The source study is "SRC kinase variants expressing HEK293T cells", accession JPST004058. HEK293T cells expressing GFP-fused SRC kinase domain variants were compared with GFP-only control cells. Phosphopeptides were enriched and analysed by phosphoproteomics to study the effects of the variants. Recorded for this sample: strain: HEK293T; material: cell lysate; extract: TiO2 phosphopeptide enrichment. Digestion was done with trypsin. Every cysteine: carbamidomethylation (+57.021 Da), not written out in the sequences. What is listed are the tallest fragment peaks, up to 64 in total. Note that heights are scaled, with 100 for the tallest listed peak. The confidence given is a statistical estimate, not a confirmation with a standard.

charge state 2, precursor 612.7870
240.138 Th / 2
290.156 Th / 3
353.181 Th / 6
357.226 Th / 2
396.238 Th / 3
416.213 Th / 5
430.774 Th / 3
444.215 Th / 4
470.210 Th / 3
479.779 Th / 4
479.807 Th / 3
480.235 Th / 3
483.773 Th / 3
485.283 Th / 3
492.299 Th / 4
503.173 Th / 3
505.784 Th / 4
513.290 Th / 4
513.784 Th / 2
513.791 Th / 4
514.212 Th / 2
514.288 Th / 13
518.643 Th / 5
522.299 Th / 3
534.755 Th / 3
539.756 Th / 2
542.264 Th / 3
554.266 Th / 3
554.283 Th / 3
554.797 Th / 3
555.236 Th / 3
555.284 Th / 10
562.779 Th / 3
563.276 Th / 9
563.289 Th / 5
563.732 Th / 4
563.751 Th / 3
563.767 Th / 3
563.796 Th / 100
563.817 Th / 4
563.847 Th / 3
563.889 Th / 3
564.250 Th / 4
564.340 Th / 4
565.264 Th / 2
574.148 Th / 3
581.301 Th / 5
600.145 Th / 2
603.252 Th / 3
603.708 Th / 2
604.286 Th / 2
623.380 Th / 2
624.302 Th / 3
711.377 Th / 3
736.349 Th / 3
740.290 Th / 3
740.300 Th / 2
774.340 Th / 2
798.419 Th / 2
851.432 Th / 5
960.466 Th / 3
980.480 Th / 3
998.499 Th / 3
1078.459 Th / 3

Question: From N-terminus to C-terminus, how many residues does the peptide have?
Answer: Number of residues: 10.

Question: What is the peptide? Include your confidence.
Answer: RLSQPES[+79.9663]AEK (high)

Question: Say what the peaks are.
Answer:
- y6, 740.290
- b3, 357.226
- b4, 485.283
- b6, 711.377
- b9, 1078.459
- y4-H3PO4, 416.213
- b8-H3PO4, 851.432
- b9-H3PO4, 980.480
- precursor-H3PO4^2+, 563.796

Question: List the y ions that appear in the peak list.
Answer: y6.

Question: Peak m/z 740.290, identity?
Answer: m/z 740.290 corresponds to y6, i.e. the last 6 residues (PESAEK), charge 1+.

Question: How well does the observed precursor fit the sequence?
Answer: The computed m/z is 612.7846; the error is therefore +3.8 ppm.